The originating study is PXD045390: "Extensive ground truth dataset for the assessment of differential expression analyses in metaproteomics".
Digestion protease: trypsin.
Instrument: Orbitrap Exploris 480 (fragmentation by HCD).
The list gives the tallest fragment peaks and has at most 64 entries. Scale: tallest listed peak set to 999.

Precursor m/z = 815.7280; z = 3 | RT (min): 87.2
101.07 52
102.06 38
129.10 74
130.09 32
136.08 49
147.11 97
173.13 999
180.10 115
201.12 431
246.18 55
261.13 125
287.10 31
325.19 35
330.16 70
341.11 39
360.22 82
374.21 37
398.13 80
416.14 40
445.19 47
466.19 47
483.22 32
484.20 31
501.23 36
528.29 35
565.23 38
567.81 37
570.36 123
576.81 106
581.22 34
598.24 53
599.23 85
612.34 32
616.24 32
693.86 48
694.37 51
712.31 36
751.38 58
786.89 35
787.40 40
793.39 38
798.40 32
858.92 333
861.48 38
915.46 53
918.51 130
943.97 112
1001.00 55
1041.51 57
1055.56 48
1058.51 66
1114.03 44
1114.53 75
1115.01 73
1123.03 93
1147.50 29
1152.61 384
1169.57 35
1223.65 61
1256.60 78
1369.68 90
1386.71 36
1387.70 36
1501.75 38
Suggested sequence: TVEDNGLSGADYAPHGGSFPINVK
Conf.: 99%
Precursor error: +0.6 ppm
Share of listed intensity explained: 81%
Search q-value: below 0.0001
Order not shown by the fragments: T1-V2, S8-G9, G17-F19, P20-I21
Assigned peaks:
mz,ion
102.06,imm. E
129.10,y_1-H2O
130.09,y_1-NH3
136.08,imm. Y
147.11,y_1
173.13,a_2
201.12,b_2
246.18,y_2
287.10,int. DNG
325.19,int. PIN
330.16,b_3
360.22,y_3
416.14,int. EDNG
445.19,b_4
528.29,y_10++
567.81,y_11-H2O++
570.36,y_5
576.81,y_11++
598.24,b_6-H2O
599.23,b_6-NH3
612.34,y_12++
693.86,y_13++
694.37,y_13++ M+1
712.31,b_7-NH3
751.38,y_14++
786.89,y_15++
787.40,y_15++ M+1
858.92,y_17++
861.48,y_8
915.46,y_18++
918.51,y_9
943.97,y_19++
1001.00,y_20++
1055.56,y_10
1058.51,y_21++
1114.03,y_22-H2O++
1114.53,y_22-NH3++
1123.03,y_22++
1152.61,y_11
1223.65,y_12
1369.68,y_13-NH3
1386.71,y_13
1387.70,y_13 M+1
1501.75,y_14
Another precursor seems to contribute: IM[Oxidation]LSQSSDSLEYLK, charge 2, m/z 815.41; its peaks: b_2 261.13, b_3 374.21, y_9 1041.51, y_10 1169.57, y_11 1256.60